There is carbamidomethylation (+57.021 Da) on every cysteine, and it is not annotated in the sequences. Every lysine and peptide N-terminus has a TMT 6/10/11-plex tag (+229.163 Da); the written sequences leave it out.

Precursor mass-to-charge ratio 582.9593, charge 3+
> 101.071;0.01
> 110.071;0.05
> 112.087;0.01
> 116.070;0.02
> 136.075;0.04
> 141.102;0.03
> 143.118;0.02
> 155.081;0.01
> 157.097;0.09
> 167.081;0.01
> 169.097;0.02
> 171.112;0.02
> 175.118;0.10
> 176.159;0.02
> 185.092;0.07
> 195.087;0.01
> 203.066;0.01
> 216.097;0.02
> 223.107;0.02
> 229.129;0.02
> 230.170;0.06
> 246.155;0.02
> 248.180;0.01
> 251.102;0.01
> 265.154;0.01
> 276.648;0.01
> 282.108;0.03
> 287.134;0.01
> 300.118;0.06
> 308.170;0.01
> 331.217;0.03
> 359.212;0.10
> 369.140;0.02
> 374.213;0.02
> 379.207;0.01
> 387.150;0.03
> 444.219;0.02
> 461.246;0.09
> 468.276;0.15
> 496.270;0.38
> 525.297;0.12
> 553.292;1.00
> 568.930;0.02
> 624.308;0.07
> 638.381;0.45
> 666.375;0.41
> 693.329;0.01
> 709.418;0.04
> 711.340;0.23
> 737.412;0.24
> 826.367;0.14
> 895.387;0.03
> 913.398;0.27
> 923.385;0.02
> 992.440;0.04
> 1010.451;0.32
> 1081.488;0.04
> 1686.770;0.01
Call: EHGLAPSDSYSQAR (99%)
Calculated monoisotopic mass: 1745.8536 Da
Mass error: +1.4 ppm
Explained intensity: 97%
Bond coverage: 13 of 13
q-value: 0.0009
Protein match: Glutathione transferase (NEMVEDRAFT_v1g192646, A7SR87)
Residues: 78-91
Species: Nematostella vectensis
Neutral mass: 1745.856 Da
Order not shown by the fragments: none
Peak labels:
> 101.071;0.01 (imm(Q))
> 110.071;0.05 (imm(H))
> 112.087;0.01 (imm(R-NH3))
> 116.070;0.02 (?)
> 136.075;0.04 (imm(Y))
> 141.102;0.03 (int(AP-CO))
> 143.118;0.02 (int(GL-CO))
> 155.081;0.01 (?)
> 157.097;0.09 (int(PS-CO))
> 167.081;0.01 (int(PS-H2O))
> 169.097;0.02 (int(AP))
> 171.112;0.02 (int(GL))
> 175.118;0.10 (y1+)
> 176.159;0.02 (?)
> 185.092;0.07 (int(PS))
> 195.087;0.01 (int(HG))
> 203.066;0.01 (int(SD))
> 216.097;0.02 (int(SQ))
> 223.107;0.02 (int(SY-CO))
> 229.129;0.02 (y2-NH3+)
> 230.170;0.06 (tag ion)
> 246.155;0.02 (y2+)
> 248.180;0.01 (?)
> 251.102;0.01 (int(SY))
> 265.154;0.01 (?)
> 276.648;0.01 (?)
> 282.108;0.03 (int(PSD-H2O))
> 287.134;0.01 (int(SQA))
> 300.118;0.06 (int(PSD))
> 308.170;0.01 (int(HGL))
> 331.217;0.03 (a1+)
> 359.212;0.10 (b1+)
> 369.140;0.02 (?)
> 374.213;0.02 (y3+)
> 379.207;0.01 (int(HGLA))
> 387.150;0.03 (int(PSDS))
> 444.219;0.02 (y4-NH3+)
> 461.246;0.09 (y4+)
> 468.276;0.15 (a2+)
> 496.270;0.38 (b2+)
> 525.297;0.12 (a3+)
> 553.292;1.00 (b3+)
> 568.930;0.02 (?)
> 624.308;0.07 (y5+)
> 638.381;0.45 (a4+)
> 666.375;0.41 (b4+)
> 693.329;0.01 (y6-H2O+)
> 709.418;0.04 (a5+)
> 711.340;0.23 (y6+)
> 737.412;0.24 (b5+)
> 826.367;0.14 (y7+)
> 895.387;0.03 (y8-H2O+)
> 913.398;0.27 (y8+)
> 923.385;0.02 (?)
> 992.440;0.04 (y9-H2O+)
> 1010.451;0.32 (y9+)
> 1081.488;0.04 (y10+)
> 1686.770;0.01 (?)

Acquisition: The sample derives from Nematostella vectensis. Recorded for this sample: material: decellularized mesoglea (extracellular matrix). Protease for the digest: trypsin. Recorded on Q Exactive.